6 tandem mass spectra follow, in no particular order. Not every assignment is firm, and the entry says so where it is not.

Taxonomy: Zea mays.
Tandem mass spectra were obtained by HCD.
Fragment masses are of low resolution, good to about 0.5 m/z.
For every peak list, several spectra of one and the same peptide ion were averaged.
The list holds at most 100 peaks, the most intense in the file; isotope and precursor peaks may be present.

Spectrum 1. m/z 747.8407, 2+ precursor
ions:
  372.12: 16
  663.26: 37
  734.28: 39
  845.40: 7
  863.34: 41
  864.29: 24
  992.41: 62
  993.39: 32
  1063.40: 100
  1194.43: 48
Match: ASAAMAEEASSSGPTK
How sure: high, 90%
Formula: C59H99N17O26S; Calculated mass: 1493.6668 Da
Assigned peaks: 1063.40 is y11, 992.41 is y10, 1194.43 is y12, 863.34 is y9, 734.28 is y8, 663.26 is y7, 993.39 is y10 isotope, 864.29 is y9 isotope, 845.40 is y9-18

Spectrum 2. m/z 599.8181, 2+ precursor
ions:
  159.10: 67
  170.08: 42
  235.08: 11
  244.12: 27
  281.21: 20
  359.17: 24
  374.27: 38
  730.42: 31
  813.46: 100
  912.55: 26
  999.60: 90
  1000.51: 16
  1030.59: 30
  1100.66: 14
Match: APGMIGWLPEK
How sure: low, 60%
Assigned peaks: 159.10 is immonium W, 1030.59 is y9

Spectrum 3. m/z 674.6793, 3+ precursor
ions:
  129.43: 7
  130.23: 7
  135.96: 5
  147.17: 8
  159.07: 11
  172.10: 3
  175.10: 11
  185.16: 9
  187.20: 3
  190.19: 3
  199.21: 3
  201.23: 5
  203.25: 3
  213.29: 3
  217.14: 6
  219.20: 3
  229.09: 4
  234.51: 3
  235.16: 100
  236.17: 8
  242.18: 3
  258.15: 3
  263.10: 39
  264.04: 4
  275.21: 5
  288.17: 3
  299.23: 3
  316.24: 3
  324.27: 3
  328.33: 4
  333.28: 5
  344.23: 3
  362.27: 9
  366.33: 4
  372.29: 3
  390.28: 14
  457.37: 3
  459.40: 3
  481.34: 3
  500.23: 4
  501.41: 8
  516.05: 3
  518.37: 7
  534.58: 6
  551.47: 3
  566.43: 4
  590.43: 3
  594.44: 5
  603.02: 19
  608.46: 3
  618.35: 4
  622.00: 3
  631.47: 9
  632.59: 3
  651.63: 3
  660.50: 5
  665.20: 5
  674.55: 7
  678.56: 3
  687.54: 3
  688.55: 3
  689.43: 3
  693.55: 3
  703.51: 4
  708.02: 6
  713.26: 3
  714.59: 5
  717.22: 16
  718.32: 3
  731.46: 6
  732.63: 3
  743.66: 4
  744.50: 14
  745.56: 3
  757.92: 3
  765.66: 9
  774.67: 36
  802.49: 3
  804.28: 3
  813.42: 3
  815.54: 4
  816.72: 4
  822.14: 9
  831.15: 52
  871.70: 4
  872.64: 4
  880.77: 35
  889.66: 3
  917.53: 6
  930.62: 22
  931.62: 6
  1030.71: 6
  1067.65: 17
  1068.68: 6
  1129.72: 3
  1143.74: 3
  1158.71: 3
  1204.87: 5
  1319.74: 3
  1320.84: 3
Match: DFVIDIDHHWLLQGWK
How sure: very high, 99%
Formula: C97H136N24O24; Calculated mass: 2021.0159 Da
Assigned peaks: 235.16 is a2, 831.15 is y13^2, 263.10 is b2, 774.67 is y12^2, 880.77 is y14^2, 930.62 is y7, 603.02 is y9^2, 1067.65 is y8, 717.22 is y11^2, 744.50 is y6, 390.28 is y3, 159.07 is immonium W, 631.47 is y5, 765.66 is y12-18^2, 362.27 is b3, 822.14 is y13-18^2, 147.17 is y1, 518.37 is y4, 931.62 is y7 isotope, 1068.68 is y8 isotope, 660.50 is y10^2, 333.28 is y2, 703.51 is b6, 745.56 is y6 isotope, 344.23 is b3-18, 632.59 is y5 isotope, 372.29 is y3-18, 1319.74 is y10, 1320.84 is y10 isotope, 590.43 is b5

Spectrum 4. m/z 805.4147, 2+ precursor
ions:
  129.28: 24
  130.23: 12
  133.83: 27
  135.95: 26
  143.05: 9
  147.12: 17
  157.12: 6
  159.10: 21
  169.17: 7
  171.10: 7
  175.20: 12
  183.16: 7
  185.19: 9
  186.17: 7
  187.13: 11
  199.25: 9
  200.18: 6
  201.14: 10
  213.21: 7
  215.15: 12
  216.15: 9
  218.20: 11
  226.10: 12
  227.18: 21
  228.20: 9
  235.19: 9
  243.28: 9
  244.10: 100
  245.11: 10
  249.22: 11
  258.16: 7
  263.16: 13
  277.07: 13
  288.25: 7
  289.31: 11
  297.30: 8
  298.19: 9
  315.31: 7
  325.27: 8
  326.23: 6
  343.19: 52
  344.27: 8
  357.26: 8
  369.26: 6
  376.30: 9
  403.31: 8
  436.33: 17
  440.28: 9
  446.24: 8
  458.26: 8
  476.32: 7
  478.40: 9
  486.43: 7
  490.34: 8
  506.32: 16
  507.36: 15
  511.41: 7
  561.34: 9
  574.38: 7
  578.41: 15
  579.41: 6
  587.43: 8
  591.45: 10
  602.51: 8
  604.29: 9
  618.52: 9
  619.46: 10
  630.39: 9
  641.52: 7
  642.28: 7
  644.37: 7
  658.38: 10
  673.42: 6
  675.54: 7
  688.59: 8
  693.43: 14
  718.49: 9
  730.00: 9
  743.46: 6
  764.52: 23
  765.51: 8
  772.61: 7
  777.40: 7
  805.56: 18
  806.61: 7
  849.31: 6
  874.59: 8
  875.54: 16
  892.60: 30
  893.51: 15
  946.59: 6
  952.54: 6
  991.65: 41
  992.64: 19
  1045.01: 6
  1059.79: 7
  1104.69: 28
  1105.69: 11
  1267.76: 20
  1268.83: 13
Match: DQVYLVQADAAFAAK
How sure: very high, 99%
Formula: C73H112N18O23; Calculated mass: 1608.8148 Da
Assigned peaks: 244.10 is b2, 343.19 is b3, 991.65 is y10, 892.60 is y9, 1104.69 is y11, 129.28 is y1-18, 764.52 is y8, 227.18 is b2-17, 1267.76 is y12, 992.64 is y10 isotope, 147.12 is y1, 436.33 is y4, 875.54 is y9-17, 506.32 is b4, 578.41 is y6, 507.36 is y5, 893.51 is y9 isotope, 693.43 is y7, 1268.83 is y12 isotope, 226.10 is b2-18, 218.20 is y2, 1105.69 is y11 isotope, 289.31 is y3, 619.46 is b5, 591.45 is a5, 718.49 is b6, 561.34 is y6-17, 478.40 is a4, 490.34 is y5-17, 765.51 is y8 isotope, 325.27 is b3-18, 602.51 is b5-17, 315.31 is a3, 579.41 is y6 isotope

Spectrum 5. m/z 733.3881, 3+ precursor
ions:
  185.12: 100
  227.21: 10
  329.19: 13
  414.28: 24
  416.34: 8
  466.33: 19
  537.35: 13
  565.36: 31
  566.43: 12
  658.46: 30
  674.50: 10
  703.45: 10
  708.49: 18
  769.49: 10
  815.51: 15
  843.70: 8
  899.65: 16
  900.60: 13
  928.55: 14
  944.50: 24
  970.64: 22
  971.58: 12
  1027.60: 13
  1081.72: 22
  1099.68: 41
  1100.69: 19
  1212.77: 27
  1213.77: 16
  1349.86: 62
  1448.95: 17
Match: AAAAPAC[Carbamidomethyl]HVHIEALQTALPTR
How sure: high, 90%
Formula: C95H156N30O28S; Calculated mass: 2197.1426 Da
Assigned peaks: 1349.86 is y12, 1099.68 is y10 or b11, 658.46 is y6, 1212.77 is y11, 970.64 is y9, 1081.72 is y10-18, 1448.95 is y13, 899.65 is y8, 1213.77 is y11 isotope, 971.58 is y9 isotope, 769.49 is y7-17, 227.21 is b6^2, 416.34 is b9-18^2

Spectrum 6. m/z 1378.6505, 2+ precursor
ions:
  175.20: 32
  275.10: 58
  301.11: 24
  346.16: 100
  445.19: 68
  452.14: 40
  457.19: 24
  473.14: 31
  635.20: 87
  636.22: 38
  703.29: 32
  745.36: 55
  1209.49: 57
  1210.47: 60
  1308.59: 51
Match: ALYDGDILDEETIVDWYNDAVAAGK
How sure: high, 90%
Formula: C123H182N28O44; Calculated mass: 2755.2865 Da
Assigned peaks: 346.16 is y4, 635.20 is b6, 445.19 is y5, 275.10 is y3, 1209.49 is y11, 745.36 is y8, 1308.59 is y12, 636.22 is b6 isotope